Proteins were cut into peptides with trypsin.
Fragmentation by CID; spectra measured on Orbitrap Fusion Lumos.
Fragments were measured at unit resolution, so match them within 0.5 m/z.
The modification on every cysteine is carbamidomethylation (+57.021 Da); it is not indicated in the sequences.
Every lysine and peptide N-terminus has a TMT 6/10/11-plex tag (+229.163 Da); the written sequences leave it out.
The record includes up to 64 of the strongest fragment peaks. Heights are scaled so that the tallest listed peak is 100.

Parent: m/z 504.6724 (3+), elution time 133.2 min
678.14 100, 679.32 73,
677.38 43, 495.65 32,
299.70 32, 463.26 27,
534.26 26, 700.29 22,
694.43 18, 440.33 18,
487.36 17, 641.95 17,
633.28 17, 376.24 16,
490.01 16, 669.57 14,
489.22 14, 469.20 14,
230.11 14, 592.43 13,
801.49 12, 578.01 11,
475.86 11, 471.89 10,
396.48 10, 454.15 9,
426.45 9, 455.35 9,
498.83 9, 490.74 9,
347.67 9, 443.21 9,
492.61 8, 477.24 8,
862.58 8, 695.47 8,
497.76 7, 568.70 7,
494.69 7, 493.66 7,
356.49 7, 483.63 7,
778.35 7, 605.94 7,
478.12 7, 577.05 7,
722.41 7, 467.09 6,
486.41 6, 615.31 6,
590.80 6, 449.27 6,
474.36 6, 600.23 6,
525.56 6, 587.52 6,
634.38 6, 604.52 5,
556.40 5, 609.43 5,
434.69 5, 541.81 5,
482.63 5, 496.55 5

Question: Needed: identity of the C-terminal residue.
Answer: Lysine (K)

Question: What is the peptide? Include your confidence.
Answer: VLRLPAVASK
How sure: 0.99

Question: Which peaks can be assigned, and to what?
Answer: b3^2+ at 299.70, y1 at 376.24, b6^2+ at 440.33, y2 at 463.26, b7^2+ at 490.01, prec-H2O^3+ at 498.83, b8^2+ at 525.56, y3 at 534.26, y9^2+ at 592.43, y4 at 633.28, y4 iso1 at 634.38, b4-NH3 at 694.43, b4-NH3 iso1 at 695.47, y6 at 801.49, b6-NH3 at 862.58

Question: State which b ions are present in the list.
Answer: b3, b6, b7 and b8.

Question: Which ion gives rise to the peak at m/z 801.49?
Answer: The identity of the m/z 801.49 peak is y6: the last 6 residues (PAVASK), charge 1+.

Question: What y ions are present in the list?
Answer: y1, y2, y3, y4, y6 and y9.

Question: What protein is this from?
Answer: Phosphoribosylformylglycinamidine synthase (Pfas, Q5SUR0), residues 667 to 676.